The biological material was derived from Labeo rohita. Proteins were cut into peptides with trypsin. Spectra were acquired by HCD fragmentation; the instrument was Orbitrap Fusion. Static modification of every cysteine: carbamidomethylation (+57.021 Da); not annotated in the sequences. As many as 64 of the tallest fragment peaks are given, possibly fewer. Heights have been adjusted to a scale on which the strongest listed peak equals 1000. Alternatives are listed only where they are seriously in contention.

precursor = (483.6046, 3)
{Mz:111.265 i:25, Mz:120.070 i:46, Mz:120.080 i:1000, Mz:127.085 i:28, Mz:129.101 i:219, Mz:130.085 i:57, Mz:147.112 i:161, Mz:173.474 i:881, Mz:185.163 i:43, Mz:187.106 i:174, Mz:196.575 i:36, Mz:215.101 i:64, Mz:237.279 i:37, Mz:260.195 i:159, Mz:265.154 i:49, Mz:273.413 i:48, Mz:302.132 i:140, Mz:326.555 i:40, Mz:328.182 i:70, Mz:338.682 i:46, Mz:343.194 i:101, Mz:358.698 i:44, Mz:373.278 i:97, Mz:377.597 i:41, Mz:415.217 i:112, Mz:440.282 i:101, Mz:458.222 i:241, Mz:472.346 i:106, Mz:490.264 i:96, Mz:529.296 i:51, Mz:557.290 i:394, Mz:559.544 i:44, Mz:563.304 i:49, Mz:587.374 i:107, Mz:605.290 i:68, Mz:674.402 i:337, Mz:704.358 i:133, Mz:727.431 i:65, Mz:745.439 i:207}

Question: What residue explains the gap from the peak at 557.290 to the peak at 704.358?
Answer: The gap equals 147.068 and corresponds to phenylalanine (F), which has a residue mass of 147.068.

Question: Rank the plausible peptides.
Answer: DVKDVFASDVLLK - 99%

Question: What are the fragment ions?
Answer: 120.080 imm. F, 129.101 y1-H2O, 130.085 y1-NH3, 147.112 y1, 187.106 a2, 215.101 b2, 260.195 y2, 302.132 SDV internal, 328.182 DVL internal, 343.194 b3, 373.278 y3, 415.217 SDVL internal, 458.222 b4, 472.346 y4, 490.264 KDVF internal, 529.296 a5, 557.290 b5, 587.374 y5, 674.402 y6, 704.358 b6, 727.431 y7-H2O, 745.439 y7

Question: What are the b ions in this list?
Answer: b2, b3, b4, b5 and b6.

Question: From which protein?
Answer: NAD(P) transhydrogenase, mitochondrial (ROHU_020409, A0A498N8P1), residues 114 to 126.

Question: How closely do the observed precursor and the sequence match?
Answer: Referenced to the computed m/z of 483.6047, the error is -0.2 ppm.

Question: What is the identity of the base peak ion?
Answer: mz=120.080; ion=imm. F; description=the immonium ion of phenylalanine